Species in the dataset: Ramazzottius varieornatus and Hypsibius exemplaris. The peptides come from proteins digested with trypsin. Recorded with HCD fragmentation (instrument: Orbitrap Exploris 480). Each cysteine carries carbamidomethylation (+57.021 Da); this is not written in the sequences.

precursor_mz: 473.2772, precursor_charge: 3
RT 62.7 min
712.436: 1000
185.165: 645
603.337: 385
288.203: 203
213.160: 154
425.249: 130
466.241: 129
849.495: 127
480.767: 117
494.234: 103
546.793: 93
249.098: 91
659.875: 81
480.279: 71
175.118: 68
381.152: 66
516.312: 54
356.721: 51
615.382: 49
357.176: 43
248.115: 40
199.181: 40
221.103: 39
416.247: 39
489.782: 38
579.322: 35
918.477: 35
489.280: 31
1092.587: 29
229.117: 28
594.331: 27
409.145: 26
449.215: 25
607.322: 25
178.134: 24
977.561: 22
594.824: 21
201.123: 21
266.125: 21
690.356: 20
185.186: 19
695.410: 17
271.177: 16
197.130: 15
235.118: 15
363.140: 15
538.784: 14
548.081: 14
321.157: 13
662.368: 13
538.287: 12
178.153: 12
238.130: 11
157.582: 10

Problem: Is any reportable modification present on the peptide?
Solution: The answer is no.

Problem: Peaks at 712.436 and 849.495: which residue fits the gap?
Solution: The distance between the peaks is 137.059, which fits the residue mass of histidine (H), 137.059.

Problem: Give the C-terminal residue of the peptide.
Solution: The residue is arginine (R).

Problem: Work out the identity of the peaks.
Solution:
175.118	y1
288.203	y2
516.312	y4
615.382	y5
712.436	y6
356.721	y6 2+
849.495	y7
425.249	y7 2+
977.561	y8
489.280	y8 2+
1092.587	y9
546.793	y9 2+
603.337	y10 2+
659.875	y11 2+
213.160	b2
271.177	y2-NH3
695.410	y6-NH3
416.247	y7-H2O 2+
480.279	y8-H2O 2+
480.767	y8-NH3 2+
594.331	y10-H2O 2+
594.824	y10-NH3 2+
185.165	a2
197.130	int PV
201.123	int LD-CO
229.117	int LD
235.118	int HP
238.130	int QH-CO
266.125	int QH
357.176	int LDQ
381.152	int DQH
494.234	int LDQH
489.782	y8 2+ M+1

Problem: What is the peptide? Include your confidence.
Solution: VILDQHPVVEIR
ID confidence: very high

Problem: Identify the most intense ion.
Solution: Assignment for m/z 712.436: y6, i.e. the last 6 residues (PVVEIR), charge 1+.

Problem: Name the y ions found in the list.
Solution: y1, y2, y4, y5, y6, y7, y8, y9, y10 and y11.